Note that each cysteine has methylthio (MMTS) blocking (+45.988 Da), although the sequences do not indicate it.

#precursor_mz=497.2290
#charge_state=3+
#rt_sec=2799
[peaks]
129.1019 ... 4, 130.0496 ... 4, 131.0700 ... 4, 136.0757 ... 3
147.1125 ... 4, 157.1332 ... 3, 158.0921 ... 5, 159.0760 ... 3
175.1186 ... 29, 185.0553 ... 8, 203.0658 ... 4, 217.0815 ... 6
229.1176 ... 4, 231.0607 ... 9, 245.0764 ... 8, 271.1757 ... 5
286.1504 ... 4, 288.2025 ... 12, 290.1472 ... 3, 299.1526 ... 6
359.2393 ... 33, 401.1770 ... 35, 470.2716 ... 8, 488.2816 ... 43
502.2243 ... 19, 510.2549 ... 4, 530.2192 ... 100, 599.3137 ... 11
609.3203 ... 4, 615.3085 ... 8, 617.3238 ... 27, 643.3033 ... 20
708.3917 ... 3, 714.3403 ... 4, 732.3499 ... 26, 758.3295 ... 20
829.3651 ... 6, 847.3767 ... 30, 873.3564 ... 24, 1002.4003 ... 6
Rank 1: REDEIDDEEALR [99%]
Mods: none; Molecular formula: C59H96N18O27; Precursor mass error: -2.7 ppm; Intensity explained: 90%; Cleavages seen: 10 of 11; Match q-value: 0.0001; Measured neutral mass: 1488.665 Da
Fragment assignments: y1 = 175.1186; y2 = 288.2025; y3 = 359.2393; y4 = 488.2816; y5 = 617.3238; y6 = 732.3499; y7 = 847.3767; b2 = 286.1504; b3 = 401.1770; b4 = 530.2192; b5 = 643.3033; b6 = 758.3295; b7 = 873.3564; b8 = 1002.4003; y1-NH3 = 158.0921; y2-NH3 = 271.1757; y4-H2O = 470.2716; y5-H2O = 599.3137; y6-H2O = 714.3403; y7-H2O = 829.3651; a4 = 502.2243; a5 = 615.3085; internal DD-CO = 203.0658; internal ED-CO = 217.0815; internal ID = 229.1176; internal DD = 231.0607; internal ED = 245.0764

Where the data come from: The sample under study is from Marchantia polymorpha. Digestion of the proteins employed trypsin. Setup: Orbitrap Exploris 480, HCD.